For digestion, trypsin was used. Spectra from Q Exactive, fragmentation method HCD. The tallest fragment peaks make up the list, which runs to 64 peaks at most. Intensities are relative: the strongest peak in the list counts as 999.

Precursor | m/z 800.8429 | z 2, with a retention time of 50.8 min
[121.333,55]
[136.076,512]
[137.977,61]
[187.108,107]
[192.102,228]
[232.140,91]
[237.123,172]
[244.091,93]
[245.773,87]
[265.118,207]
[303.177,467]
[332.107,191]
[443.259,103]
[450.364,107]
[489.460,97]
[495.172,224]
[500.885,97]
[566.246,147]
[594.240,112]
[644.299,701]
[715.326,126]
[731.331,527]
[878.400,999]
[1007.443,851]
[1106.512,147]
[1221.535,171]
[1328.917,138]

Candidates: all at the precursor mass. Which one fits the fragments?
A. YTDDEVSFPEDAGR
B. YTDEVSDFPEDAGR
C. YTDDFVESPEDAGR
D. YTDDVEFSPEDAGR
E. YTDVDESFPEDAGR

D, which is YTDDVEFSPEDAGR.

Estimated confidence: 99%
Identified fragments: Imm-Y (136.076), y2 (232.140), a2 (237.123), internal DAG (244.091), b2 (265.118), y3 (303.177), internal TDD (332.107), b4 (495.172), a5 (566.246), b5 (594.240), y6 (644.299), y7 (731.331), y8 (878.400), y9 (1007.443), y10 (1106.512), y11 (1221.535)